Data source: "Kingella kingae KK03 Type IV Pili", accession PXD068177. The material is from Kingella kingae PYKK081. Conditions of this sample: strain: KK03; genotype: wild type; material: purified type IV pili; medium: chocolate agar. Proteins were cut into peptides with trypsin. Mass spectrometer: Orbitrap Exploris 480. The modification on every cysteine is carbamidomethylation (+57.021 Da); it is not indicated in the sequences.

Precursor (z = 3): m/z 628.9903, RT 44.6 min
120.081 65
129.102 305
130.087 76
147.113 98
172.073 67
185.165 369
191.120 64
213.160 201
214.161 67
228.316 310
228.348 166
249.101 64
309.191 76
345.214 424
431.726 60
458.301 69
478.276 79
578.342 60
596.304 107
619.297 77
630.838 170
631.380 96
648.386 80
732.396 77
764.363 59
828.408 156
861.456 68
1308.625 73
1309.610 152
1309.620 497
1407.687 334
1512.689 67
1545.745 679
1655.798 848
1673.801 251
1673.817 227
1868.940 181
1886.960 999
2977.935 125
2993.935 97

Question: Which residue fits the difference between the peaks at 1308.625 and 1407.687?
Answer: Taking the difference yields 99.062, in agreement with valine (V), residue mass 99.068.

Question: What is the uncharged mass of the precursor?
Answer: By the relation M = (m/z − 1.00728) × 3, M is 1883.949 Da.

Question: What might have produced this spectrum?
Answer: VIQHVAFNDEDGRLSGK [99%]

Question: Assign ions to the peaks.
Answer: y1 at 147.11 | y6++ at 309.19 | y7 at 732.40 | y8 at 861.46 | y11++ at 619.30 | y12 at 1308.63 | y13 at 1407.69 | b2 at 213.16 | b4 at 478.28 | b6 at 648.39 | y1-H2O at 129.10 | y1-NH3 at 130.09 | y14-NH3++ at 764.36 | y15-NH3 at 1655.80 | a2 at 185.17 | imm. F at 120.08 | b2 13C at 214.16

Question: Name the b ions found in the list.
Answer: b2, b4 and b6.

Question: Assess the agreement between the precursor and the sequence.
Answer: The m/z calculates to 628.9903, so the error is +0.1 ppm.

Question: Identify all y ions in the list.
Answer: y1, y6, y7, y8, y11, y12 and y13.